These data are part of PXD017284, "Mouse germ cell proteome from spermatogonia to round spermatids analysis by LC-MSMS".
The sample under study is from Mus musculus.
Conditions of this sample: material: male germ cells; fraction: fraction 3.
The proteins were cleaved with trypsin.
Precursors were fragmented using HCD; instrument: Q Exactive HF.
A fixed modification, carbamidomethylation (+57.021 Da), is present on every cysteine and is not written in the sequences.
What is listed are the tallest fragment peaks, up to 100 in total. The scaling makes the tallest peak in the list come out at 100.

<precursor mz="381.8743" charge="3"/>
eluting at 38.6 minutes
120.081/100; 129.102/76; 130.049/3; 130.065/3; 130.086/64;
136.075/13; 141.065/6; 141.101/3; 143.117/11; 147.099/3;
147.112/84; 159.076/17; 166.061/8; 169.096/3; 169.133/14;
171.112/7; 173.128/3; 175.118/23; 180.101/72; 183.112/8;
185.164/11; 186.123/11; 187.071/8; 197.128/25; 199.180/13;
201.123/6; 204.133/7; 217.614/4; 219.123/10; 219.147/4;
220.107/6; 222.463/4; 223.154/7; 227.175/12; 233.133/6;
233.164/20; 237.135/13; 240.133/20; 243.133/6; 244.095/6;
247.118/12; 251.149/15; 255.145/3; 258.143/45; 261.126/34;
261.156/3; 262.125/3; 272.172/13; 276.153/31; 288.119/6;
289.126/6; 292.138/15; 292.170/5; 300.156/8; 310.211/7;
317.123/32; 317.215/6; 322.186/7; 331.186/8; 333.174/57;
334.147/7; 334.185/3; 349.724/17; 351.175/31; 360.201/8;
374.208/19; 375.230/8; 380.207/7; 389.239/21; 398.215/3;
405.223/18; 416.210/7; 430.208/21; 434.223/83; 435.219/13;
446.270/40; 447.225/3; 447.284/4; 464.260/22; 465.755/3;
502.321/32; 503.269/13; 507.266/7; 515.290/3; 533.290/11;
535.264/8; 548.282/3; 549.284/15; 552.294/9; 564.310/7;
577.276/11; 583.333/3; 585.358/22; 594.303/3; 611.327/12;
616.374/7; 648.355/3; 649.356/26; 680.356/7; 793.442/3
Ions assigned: y1 = 147.112, y2 = 276.153, y3 = 333.174, y4 = 434.223, y4²⁺ = 217.614, y5 = 533.290, y6 = 680.356, y7 = 793.442, y8²⁺ = 465.755, y9²⁺ = 515.290, b3 = 351.175, b4 = 464.260, b5 = 611.327, y1-H2O = 129.102, y1-NH3 = 130.086, y2-H2O = 258.143, y4-H2O = 416.210, b3-NH3 = 334.147, b5-NH3 = 594.303, a2 = 186.123, a5 = 583.333, int(TGE) = 288.119, int(HLF) = 398.215, immonium F = 120.081
Rank 1: NVHLFVTGEK (prob. 99%)
Modifications: none
Elemental formula: C52H82N14O15
Calculated mass: 1142.6084 Da
Precursor mass error: -6.4 ppm
Bond coverage: 9 of 9
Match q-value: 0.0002
Protein: U3 small nucleolar RNA-associated protein 25 homolog (Utp25, Q8BTT6)
Location: 763-772
Precursor neutral mass: 1142.601 Da
Residues the ladder does not order: none